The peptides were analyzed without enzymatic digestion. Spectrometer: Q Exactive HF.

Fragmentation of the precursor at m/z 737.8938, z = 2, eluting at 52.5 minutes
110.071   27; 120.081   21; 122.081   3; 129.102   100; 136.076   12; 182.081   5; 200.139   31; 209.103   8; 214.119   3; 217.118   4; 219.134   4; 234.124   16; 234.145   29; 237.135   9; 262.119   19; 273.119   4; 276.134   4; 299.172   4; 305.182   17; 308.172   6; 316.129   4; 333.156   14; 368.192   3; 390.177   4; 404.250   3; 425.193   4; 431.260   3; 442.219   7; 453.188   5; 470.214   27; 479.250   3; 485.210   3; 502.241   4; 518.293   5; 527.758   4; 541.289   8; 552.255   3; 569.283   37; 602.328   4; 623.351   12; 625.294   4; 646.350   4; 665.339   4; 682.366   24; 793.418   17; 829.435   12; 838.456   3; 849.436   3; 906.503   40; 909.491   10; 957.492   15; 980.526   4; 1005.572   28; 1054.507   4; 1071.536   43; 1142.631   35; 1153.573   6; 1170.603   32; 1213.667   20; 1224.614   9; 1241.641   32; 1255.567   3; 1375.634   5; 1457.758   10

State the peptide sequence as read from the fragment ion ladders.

Precursor m/z 737.8938, charge 2+, neutral mass 1473.773 Da.

y ions read from the C-terminal end; the starting point is water plus a proton (19.018):
y2 234.145: +215.127 = possibly K + S
y3 305.182: +71.037 = A
y4 404.250: +99.068 = V
y5 518.293: +114.043 = N
y6 646.350: +128.057 = Q
y7 793.418: +147.068 = F
y8 906.503: +113.085 = L/I
y9 1005.572: +99.069 = V
y10 1142.631: +137.059 = H
y11 1213.667: +71.036 = A
MH+ minus the last y ion: 261.11 = possibly F + N

From the N-terminus, the b series, with one proton (1.007) as its origin:
b2 262.119: +261.112 = possibly F + N
b3 333.156: +71.037 = A
b4 470.214: +137.058 = H
b5 569.283: +99.069 = V
b6 682.366: +113.083 = L/I
b7 829.435: +147.069 = F
b8 957.492: +128.057 = Q
b9 1071.536: +114.044 = N
b10 1170.603: +99.067 = V
b11 1241.641: +71.038 = A
From the last b ion to the whole peptide (MH+, less water): 215.13 = possibly K + S

Putting the steps together: [261.112]AHVLFQNVA[215.127]. This is not a full sequence. I and L are not distinguished.

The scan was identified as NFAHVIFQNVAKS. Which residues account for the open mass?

- NF: calculated 261.111, observed 261.112
- KS: calculated 215.127, observed 215.127
Its calculated mass is 1473.773 Da, and the precursor gives 1473.773.

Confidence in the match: 0.99
What each peak is: 234.145: y2 | 305.182: y3 | 404.250: y4 | 518.293: y5 | 646.350: y6 | 793.418: y7 | 906.503: y8 | 1005.572: y9 | 1142.631: y10 | 1213.667: y11 | 262.119: b2 | 333.156: b3 | 470.214: b4 | 569.283: b5 | 682.366: b6 | 829.435: b7 | 957.492: b8 | 479.250: b8 2+ | 1071.536: b9 | 1170.603: b10 | 1241.641: b11 | 217.118: y2-NH3 | 316.129: b3-NH3 | 453.188: b4-NH3 | 552.255: b5-NH3 | 665.339: b6-NH3 | 1054.507: b9-NH3 | 527.758: b9-NH3 2+ | 1153.573: b10-NH3 | 1224.614: b11-NH3 | 234.124: a2 | 442.219: a4 | 541.289: a5 | 200.139: internal-AK | 209.103: internal-AH | 214.119: internal-NV | 237.135: internal-HV | 276.134: internal-FQ | 308.172: internal-AHV | 390.177: internal-FQN | 110.071: imm. H | 120.081: imm. F